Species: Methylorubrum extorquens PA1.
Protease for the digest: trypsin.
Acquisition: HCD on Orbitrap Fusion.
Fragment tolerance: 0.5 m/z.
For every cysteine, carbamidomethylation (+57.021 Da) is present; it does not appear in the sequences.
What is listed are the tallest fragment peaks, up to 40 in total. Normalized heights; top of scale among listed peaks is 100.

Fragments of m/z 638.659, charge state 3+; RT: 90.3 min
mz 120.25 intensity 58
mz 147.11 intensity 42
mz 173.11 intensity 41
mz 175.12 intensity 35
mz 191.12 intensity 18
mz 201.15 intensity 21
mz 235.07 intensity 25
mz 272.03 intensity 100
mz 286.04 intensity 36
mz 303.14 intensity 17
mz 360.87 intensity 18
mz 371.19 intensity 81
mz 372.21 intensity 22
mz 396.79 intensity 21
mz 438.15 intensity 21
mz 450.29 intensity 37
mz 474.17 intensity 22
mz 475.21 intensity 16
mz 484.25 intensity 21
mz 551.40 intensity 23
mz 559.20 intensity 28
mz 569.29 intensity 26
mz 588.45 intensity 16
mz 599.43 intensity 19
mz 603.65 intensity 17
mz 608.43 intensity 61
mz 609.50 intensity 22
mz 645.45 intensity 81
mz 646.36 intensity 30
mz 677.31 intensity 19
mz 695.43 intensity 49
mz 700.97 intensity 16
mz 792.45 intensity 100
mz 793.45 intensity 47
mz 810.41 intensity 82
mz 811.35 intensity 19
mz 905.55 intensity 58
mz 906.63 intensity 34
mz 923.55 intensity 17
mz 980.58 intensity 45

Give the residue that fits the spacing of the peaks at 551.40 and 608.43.
The peaks are 57.03 apart, matching glycine (G) with residue mass 57.02.

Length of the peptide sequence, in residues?
Length: 18 residues.

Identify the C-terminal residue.
Residue: arginine (R).

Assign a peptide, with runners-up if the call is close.
LSDGTLLSFGLDSGTFQR
ID confidence: 0.99
Runners-up: none close

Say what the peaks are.
imm F 120.25 | a2 173.11 | y1 175.12 | b2 201.15 | y2 303.14 | y3 450.29 | b5 474.17 | y4 551.40 | b6-H2O 569.29 | y5 608.43 | y5 iso1 609.50 | y6-H2O 677.31 | y6 695.43 | y7-H2O 792.45 | y7-H2O iso1 793.45 | y7 810.41 | y7 iso1 811.35 | y8 923.55 | y9 980.58

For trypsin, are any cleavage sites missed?
No.

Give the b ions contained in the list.
b2 and b5.

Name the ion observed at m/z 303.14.
The peak at m/z 303.14 is assigned to y2, which represents the last 2 residues (QR), charge 1+.

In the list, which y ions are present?
y1, y2, y3, y4, y5, y6, y7, y8 and y9.